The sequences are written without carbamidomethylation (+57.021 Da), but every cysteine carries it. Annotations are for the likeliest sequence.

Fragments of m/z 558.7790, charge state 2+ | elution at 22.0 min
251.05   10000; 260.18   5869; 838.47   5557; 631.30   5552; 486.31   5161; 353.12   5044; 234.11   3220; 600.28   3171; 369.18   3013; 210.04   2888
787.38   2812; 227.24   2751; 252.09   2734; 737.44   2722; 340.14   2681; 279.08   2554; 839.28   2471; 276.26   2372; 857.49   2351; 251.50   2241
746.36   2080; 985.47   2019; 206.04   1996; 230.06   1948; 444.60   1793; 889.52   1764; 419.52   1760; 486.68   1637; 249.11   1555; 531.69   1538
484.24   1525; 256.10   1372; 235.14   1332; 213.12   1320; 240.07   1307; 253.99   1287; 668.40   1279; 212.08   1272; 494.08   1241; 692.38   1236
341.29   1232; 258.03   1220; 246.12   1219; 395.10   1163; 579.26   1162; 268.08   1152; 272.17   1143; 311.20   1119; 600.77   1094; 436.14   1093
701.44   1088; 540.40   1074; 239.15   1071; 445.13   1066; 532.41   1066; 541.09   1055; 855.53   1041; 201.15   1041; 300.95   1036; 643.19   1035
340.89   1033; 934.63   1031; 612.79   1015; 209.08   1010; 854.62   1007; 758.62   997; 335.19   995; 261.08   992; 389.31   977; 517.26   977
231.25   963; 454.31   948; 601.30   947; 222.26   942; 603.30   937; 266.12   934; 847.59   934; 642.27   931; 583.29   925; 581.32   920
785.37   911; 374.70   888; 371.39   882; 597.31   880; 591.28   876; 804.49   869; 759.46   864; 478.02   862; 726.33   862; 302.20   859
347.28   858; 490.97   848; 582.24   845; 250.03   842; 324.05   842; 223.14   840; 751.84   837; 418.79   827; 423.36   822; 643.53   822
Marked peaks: 251.05: a2 | 260.18: y2 | 279.08: b2 | 369.18: y6²⁺ | 389.31: y3 | 486.31: y4 | 517.26: b4 | 600.28: y5 | 631.30: b5 | 737.44: y6 | 838.47: y7 | 839.28: y7 iso1 | 985.47: y8
Candidate peptides:
1. MFTHNPELK	99%
Chemical formula: C50H77N13O14S
Error: +0.1 ppm
Share of listed intensity explained: 30%
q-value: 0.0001
Order not fixed by the main ion series: L8-K9

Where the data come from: Digestion: trypsin. Fragmentation used: HCD. MS2 resolution: low (0.5 m/z tolerance).